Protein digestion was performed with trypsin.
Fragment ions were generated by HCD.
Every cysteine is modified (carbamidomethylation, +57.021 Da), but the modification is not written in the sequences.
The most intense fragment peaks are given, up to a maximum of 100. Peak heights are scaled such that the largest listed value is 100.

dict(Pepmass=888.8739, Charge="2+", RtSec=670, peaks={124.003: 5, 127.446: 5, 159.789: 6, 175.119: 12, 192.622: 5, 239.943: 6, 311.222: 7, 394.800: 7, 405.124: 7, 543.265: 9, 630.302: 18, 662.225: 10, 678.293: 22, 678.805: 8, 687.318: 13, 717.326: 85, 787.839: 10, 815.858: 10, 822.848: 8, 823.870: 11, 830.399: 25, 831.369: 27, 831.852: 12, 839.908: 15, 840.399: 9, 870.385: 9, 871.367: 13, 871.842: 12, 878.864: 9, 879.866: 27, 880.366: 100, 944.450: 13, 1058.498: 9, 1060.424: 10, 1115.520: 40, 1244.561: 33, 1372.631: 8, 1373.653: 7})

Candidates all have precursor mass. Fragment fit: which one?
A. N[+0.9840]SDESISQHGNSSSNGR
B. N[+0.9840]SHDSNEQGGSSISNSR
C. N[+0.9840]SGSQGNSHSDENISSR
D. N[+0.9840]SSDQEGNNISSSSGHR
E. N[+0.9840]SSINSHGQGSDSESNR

Candidate D. Tally of matched b and y ions: 3 for A, 3 for B, 3 for C, 15 for D and 3 for E.

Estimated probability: 98%
Identified fragments: 880.366 = parent-NH3(2+), 717.326 = y_7, 1115.520 = y_11, 1244.561 = y_12, 831.369 = y_16(2+), 879.866 = parent-H2O(2+), 830.399 = y_8, 678.293 = y_13-NH3(2+), 630.302 = y_6, 944.450 = y_9, 175.119 = y_1, 1060.424 = b_10, 662.225 = b_6, 787.839 = y_15(2+), 1058.498 = y_10, 543.265 = y_5, 822.848 = y_16-NH3(2+), 1372.631 = y_13, 405.124 = b_4